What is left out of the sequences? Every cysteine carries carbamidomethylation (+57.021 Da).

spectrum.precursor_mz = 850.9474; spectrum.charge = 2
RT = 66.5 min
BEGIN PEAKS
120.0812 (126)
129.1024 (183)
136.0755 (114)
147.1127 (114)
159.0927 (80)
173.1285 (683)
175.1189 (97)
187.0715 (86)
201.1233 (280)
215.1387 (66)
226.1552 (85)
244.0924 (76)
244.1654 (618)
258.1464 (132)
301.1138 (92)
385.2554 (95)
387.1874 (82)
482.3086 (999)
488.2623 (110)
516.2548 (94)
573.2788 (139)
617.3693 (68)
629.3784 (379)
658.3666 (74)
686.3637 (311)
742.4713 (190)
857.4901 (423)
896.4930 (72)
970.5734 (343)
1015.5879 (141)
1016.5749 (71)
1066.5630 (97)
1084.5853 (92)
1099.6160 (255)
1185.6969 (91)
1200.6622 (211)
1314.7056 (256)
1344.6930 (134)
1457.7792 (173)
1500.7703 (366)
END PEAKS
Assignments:
ion	m/z
F immonium	120.0812
a2	173.1285
y1	175.1189
internal-GE	187.0715
b2	201.1233
internal-EN	244.0924
b3	258.1464
internal-GEN	301.1138
y3	385.2554
b4	387.1874
y4	482.3086
y5	629.3784
y7	857.4901
y8	970.5734
y9	1099.6160
y10	1200.6622
y11	1314.7056
y13	1500.7703
Interpretation: TVGENTEIDIFPPLR
Est. probability: 0.99
Precursor error: +1.3 ppm
Matched intensity: 62%
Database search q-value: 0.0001
Source protein: Cytochrome P450 (PSYICH_LOCUS2722, A0A9P0CD34)
Residues: 172-186
Taxon: Psylliodes chrysocephalus
Precursor neutral mass: 1699.880 Da
Residues the ladder does not order: T1-V2, D9-I10, P13-L14

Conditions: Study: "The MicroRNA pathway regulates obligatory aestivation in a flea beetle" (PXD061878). Species of origin: Psylliodes chrysocephalus. Sample conditions: material: whole body, adult females (pool of 4). Cleaved with trypsin. Acquired on Q Exactive with HCD.